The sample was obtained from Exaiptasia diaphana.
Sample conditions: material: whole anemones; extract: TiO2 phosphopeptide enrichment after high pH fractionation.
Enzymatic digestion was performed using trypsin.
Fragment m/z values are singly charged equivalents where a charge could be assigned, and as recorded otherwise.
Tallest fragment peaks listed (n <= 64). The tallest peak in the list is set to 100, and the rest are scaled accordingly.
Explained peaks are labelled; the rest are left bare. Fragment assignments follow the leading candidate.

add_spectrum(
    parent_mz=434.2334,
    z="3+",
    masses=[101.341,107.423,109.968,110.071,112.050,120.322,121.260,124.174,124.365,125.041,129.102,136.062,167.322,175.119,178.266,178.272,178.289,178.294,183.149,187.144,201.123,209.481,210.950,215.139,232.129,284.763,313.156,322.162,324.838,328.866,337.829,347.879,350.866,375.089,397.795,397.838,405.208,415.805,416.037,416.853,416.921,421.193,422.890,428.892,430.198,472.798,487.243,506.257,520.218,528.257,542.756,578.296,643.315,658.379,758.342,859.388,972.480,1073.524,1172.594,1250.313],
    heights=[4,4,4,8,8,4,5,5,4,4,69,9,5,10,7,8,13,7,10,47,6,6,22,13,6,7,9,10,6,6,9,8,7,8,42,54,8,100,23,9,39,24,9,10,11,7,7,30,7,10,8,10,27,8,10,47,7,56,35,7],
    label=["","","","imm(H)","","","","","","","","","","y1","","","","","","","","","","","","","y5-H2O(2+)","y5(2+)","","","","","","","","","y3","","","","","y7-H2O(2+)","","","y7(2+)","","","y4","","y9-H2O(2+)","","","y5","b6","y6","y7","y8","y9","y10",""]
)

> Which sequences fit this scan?
* KVTITDHTTER [99%]

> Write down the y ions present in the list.
y1, y3, y4, y5, y6, y7, y8, y9 and y10.

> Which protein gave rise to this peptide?
Neuroglian-like (A0A913YNL4), residues 782 to 792.

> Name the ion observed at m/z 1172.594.
The ion y10 gives the peak at m/z 1172.594; it corresponds to the last 10 residues (VTITDHTTER), charge 1+.

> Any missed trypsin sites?
1, C-terminal to K1.